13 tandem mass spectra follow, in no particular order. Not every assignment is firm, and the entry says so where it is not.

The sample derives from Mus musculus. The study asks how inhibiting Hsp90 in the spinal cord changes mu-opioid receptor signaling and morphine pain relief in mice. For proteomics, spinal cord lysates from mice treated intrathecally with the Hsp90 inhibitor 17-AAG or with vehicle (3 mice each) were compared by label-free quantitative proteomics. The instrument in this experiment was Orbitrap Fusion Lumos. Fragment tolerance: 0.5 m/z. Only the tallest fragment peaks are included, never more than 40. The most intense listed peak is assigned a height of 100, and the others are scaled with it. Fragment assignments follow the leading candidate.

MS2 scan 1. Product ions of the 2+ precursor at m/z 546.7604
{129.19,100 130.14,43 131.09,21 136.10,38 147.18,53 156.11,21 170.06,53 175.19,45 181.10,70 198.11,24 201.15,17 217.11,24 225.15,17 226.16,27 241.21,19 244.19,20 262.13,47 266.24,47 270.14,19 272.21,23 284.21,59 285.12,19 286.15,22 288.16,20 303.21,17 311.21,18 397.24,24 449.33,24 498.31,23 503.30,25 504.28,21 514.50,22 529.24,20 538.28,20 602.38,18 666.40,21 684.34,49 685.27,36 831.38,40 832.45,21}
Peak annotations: 129.19 = y1-H2O, 147.18 = y1, 244.19 = b2-H2O, 262.13 = b2, 266.24 = y2-H2O, 284.21 = y2, 397.24 = y3, 498.31 = y4, 666.40 = y6-H2O, 684.34 = y6, 831.38 = y7, 832.45 = y7 M+1
Possible peptides: {"NM[Oxidation]FGETLHK": "99%"}

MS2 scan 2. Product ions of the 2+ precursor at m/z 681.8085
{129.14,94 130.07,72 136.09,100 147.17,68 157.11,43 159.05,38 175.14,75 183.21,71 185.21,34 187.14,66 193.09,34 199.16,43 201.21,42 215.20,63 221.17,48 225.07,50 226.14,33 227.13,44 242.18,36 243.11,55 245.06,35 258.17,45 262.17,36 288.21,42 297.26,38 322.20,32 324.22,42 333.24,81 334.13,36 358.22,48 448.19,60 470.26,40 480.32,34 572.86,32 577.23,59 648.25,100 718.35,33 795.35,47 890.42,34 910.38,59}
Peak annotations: 129.14 = y1-H2O, 147.17 = y1, 183.21 = a2, 193.09 = b2-H2O, 324.22 = b3, 333.24 = y3, 448.19 = y4, 577.23 = y5, 648.25 = y6, 795.35 = y7, 910.38 = y8
Possible peptides: {"[Dehydrated]-EVLEDFAEDGEK": "99%"}

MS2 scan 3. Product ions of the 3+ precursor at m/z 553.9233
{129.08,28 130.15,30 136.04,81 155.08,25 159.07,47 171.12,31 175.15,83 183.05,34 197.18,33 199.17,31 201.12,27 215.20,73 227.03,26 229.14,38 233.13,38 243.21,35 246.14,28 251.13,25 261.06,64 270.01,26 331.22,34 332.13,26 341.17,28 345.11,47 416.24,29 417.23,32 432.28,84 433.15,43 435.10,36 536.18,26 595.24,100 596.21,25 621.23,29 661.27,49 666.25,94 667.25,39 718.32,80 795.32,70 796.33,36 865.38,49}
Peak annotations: 136.04 = immonium Y, 159.07 = immonium W, 175.15 = y1, 246.14 = y2, 345.11 = y3, 432.28 = y4, 595.24 = y5, 596.21 = y5 M+1, 621.23 = b5, 666.25 = y6, 667.25 = y6 M+1, 795.32 = y7, 796.33 = y7 M+1, 865.38 = b7
Possible peptides: {"WSSMEIMEAYSVAR": "75%", "WSAM[Oxidation]EIMEAYSVAR": "10%"}
Different peptides fit this precursor.

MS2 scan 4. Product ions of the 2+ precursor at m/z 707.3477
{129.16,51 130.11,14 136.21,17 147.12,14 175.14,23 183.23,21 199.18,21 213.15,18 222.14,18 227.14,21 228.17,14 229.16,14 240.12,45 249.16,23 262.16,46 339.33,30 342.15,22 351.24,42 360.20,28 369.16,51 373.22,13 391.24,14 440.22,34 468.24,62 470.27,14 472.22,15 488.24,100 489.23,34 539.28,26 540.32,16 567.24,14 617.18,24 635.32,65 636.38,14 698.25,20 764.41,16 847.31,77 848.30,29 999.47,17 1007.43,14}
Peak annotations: 129.16 = y1-H2O, 147.12 = y1, 222.14 = b2-H2O, 240.12 = b2, 262.16 = y2, 351.24 = b3-H2O, 369.16 = b3, 373.22 = y3-H2O, 391.24 = y3, 440.22 = a4, 468.24 = b4, 470.27 = y4-H2O, 488.24 = y4, 489.23 = y4 M+1, 539.28 = a5, 567.24 = b5, 635.32 = y5, 636.38 = y5 M+1, 698.25 = p-H2O 2+, 847.31 = y7, 848.30 = y7 M+1
Possible peptides: {"[Dehydrated]-EKEVVPDFPEDK": "99%"}

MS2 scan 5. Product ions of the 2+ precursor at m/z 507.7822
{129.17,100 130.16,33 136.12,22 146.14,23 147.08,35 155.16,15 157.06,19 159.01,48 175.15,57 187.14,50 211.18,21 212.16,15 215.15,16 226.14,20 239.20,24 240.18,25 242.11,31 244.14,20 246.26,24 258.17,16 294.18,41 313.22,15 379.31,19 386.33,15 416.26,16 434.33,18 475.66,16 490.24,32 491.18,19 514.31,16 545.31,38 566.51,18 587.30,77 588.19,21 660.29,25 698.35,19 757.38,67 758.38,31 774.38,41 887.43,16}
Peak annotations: 129.17 = y1-H2O, 147.08 = y1, 159.01 = a2, 187.14 = b2, 258.17 = y2-NH3, 294.18 = y5 2+, 490.24 = y4, 587.30 = y5, 588.19 = y5 M+1, 698.35 = y6-NH3
Possible peptides: {"SVLQPSQQK": "85%"}

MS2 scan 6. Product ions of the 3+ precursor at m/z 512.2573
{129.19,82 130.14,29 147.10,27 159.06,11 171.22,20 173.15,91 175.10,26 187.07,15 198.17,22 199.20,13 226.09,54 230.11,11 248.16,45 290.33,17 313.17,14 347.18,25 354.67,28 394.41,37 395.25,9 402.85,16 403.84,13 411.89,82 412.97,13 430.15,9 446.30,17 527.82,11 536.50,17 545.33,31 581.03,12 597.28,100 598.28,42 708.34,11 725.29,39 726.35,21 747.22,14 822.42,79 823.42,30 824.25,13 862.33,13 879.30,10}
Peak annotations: 129.19 = y1-H2O, 147.10 = y1, 230.11 = y2-H2O, 248.16 = y2, 313.17 = b3, 347.18 = y3, 430.15 = y4-H3PO4, 862.33 = y8-H3PO4
Possible peptides: {"KLAYVVDM[Oxidation]AT[Phospho]VTK": "98%"}

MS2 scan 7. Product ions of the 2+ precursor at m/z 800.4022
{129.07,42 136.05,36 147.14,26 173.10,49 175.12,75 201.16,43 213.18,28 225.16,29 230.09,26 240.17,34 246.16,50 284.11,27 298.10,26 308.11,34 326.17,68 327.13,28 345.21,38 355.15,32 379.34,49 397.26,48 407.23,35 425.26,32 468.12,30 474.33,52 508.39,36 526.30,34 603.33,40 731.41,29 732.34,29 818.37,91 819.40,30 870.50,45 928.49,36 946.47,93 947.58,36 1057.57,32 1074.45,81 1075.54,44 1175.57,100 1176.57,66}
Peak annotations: 175.12 = y1, 225.16 = b2, 246.16 = y2, 298.10 = a3, 308.11 = b3-H2O, 326.17 = b3, 345.21 = y3, 397.26 = a4, 407.23 = b4-H2O, 425.26 = b4, 474.33 = y4, 526.30 = b5, 603.33 = y5, 731.41 = y6, 818.37 = y7, 819.40 = y7 M+1, 946.47 = y8, 947.58 = y8 M+1, 1074.45 = y9, 1075.54 = y9 M+1, 1175.57 = y10, 1176.57 = y10 M+1
Possible peptides: {"[Ammonia-loss]-QLTVTQQSQEEVAR": "99%"}

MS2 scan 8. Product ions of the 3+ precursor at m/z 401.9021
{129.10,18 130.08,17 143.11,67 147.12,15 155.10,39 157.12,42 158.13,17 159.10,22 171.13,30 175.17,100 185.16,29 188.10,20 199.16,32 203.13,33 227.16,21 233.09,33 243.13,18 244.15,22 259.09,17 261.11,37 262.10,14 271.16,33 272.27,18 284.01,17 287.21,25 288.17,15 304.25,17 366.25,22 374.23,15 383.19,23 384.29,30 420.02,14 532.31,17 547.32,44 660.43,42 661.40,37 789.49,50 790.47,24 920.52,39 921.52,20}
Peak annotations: 143.11 = a1, 157.12 = y1-H2O, 171.13 = b1, 175.17 = y1, 271.16 = y2-NH3, 288.17 = y2, 532.31 = y4, 660.43 = y5, 789.49 = y6, 790.47 = y6 M+1, 920.52 = y7, 921.52 = y7 M+1
Possible peptides: {"[Acetyl]-KLMEKPFIR": "70%", "K[Acetyl]LMEKPFIR": "25%"}
Same sequence; the site is what is uncertain.

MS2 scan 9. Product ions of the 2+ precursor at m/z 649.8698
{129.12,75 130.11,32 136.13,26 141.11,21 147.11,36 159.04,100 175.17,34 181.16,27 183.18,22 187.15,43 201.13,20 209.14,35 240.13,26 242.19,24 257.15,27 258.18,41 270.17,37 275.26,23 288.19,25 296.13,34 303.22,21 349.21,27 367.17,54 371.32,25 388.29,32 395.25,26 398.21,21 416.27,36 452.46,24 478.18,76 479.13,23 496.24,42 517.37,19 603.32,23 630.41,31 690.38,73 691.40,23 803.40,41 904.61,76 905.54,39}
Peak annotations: 129.12 = y1-H2O, 147.11 = y1, 181.16 = a2, 209.14 = b2, 257.15 = y2-H2O, 275.26 = y2, 296.13 = b3, 367.17 = a4, 371.32 = y3-NH3, 388.29 = y3, 395.25 = b4, 478.18 = b5-H2O, 496.24 = b5, 603.32 = y5, 690.38 = y6, 691.40 = y6 M+1, 803.40 = y7, 904.61 = y8, 905.54 = y8 M+1
Possible peptides: {"[Ammonia-loss]-QPSVTISSKIQK": "99%"}

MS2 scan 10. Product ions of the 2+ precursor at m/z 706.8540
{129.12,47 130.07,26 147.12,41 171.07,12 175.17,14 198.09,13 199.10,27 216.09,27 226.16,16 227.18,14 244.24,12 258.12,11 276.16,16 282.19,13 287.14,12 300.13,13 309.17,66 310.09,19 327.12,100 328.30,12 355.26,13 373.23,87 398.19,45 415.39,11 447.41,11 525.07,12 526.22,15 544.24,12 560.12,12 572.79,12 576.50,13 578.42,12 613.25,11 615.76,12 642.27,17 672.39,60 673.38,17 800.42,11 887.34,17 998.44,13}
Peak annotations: 129.12 = y1-H2O, 147.12 = y1, 171.07 = a2, 199.10 = b2, 258.12 = y2-H2O, 276.16 = y2, 309.17 = b3-H2O, 327.12 = b3, 355.26 = y3-H2O, 373.23 = y3, 398.19 = b4, 526.22 = b5, 613.25 = b6, 672.39 = y6, 673.38 = y6 M+1, 800.42 = y7
Possible peptides: {"[Ammonia-loss]-QSQAQSKPTTPEK": "99%"}

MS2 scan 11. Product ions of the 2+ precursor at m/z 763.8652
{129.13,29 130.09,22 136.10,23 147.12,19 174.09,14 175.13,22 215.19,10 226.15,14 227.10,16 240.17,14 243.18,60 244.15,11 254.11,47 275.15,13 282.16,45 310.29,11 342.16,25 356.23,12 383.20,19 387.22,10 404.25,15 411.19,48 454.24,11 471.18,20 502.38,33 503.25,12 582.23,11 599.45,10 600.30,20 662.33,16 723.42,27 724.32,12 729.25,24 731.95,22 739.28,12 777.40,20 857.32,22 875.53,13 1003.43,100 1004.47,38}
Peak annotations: 129.13 = y1-H2O, 147.12 = y1, 254.11 = a3, 275.15 = y2, 282.16 = b3, 383.20 = a4, 387.22 = y3-NH3, 404.25 = y3, 411.19 = b4, 502.38 = y8 2+, 662.33 = y5, 777.40 = y6, 1003.43 = y8, 1004.47 = y8 M+1
Possible peptides: {"[Dehydrated]-EGLELPEDEEEKK": "99%"}

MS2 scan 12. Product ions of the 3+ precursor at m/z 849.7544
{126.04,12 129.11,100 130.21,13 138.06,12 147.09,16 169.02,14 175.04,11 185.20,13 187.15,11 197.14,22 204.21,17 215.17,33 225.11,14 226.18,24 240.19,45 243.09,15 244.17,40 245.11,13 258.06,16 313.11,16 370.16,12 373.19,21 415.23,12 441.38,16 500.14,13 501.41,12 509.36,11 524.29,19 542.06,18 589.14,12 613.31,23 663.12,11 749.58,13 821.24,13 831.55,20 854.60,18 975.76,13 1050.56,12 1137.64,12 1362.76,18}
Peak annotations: 129.11 = y1-H2O, 147.09 = y1, 215.17 = a2, 225.11 = b2-H2O, 226.18 = y2-H2O, 243.09 = b2, 244.17 = y2, 313.11 = y3-H3PO4, 370.16 = y4-H3PO4, 441.38 = y5-H3PO4, 500.14 = b4, 613.31 = y7-H3PO4, 821.24 = y8-H2O, 975.76 = y19-H3PO4 2+ or y18 2+, 1050.56 = y11-H3PO4, 1137.64 = y12-H3PO4, 1362.76 = y14-H3PO4
Possible peptides: {"ELEKPM[Oxidation]QSKPQSPVIQATAGS[Phospho]PK": "98%"}

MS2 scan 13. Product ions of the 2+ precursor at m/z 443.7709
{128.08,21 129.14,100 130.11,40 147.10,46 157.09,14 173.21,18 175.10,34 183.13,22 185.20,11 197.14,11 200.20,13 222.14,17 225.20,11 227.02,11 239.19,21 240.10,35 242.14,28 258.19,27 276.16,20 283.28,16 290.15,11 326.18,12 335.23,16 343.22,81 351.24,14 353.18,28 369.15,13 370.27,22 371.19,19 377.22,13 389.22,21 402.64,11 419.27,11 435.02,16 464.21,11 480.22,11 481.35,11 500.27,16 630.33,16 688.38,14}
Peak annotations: 129.14 = y1-H2O, 147.10 = y1, 239.19 = b2-H2O, 240.10 = b2-NH3, 276.16 = y2, 353.18 = b3-NH3, 370.27 = b3, 389.22 = y3, 435.02 = p-H2O 2+, 480.22 = b4-H2O, 481.35 = b4-NH3, 500.27 = y4-NH3, 630.33 = y5
Possible peptides: {"QKLQLEK": "90%"}